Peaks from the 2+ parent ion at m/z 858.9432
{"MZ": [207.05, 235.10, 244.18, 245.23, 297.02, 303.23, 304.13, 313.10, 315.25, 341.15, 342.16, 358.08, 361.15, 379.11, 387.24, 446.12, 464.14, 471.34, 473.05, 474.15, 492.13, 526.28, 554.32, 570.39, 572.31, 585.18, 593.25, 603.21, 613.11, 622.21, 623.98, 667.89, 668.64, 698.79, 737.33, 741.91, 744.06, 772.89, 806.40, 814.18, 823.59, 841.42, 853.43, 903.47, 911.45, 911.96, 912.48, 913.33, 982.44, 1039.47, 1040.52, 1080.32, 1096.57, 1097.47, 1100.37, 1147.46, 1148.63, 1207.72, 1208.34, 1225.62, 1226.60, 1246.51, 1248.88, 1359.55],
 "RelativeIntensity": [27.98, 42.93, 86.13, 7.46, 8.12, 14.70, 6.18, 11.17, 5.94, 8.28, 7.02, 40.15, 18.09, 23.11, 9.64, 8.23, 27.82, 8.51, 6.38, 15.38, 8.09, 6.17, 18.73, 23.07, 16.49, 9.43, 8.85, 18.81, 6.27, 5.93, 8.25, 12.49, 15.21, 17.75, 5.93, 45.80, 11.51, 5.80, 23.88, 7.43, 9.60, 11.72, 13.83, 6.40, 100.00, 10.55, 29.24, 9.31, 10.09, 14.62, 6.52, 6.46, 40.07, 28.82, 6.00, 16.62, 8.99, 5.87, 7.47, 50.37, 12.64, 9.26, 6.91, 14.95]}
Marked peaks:
244.18 y2+
358.08 y3+
471.34 y4+
570.39 y5+
911.45 y8+
1039.47 y9+
1096.57 y10+
1225.62 y11+
741.91 y14++
235.10 b2+
379.11 b4+
492.13 b5+
806.40 b8+
903.47 b9+
1147.46 b11+
1246.51 b12+
623.98 b12++
1359.55 b13+
737.33 b14++
341.15 y3-NH3+
1207.72 y11-H2O+
361.15 b4-H2O+
474.15 b5-H2O+
603.21 b6-H2O+
207.05 a2+
464.14 a5+
593.25 a6+
1040.52 y9+ M+1
1097.47 y10+ M+1
1148.63 b11+ M+1
1226.60 y11+ M+1
Match: SFSGIEGKPEDVLNPK (99%)
Formula: C76H121N19O26
Calculated monoisotopic mass: 1715.8730 Da
Precursor error: -0.7 ppm
Matched intensity: 69%
Backbone bonds with an ion: 11 of 15
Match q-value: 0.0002
Cleavage: one end was not made by the enzyme
Residues the ladder does not order: S1-F2, S3-G4, E10-D11, P15-K16

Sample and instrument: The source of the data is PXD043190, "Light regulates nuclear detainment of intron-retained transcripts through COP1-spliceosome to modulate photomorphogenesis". Sample: Arabidopsis thaliana. Experimental condition: genotype: DCS6 overexpression (YFP tag); treatment: immunoprecipitation bait DCS6 (YFP tag). The proteins had been digested by trypsin. The fragmentation method was HCD, and the measurements were made on Orbitrap Fusion. Fragments were measured at unit resolution, so match them within 0.5 m/z.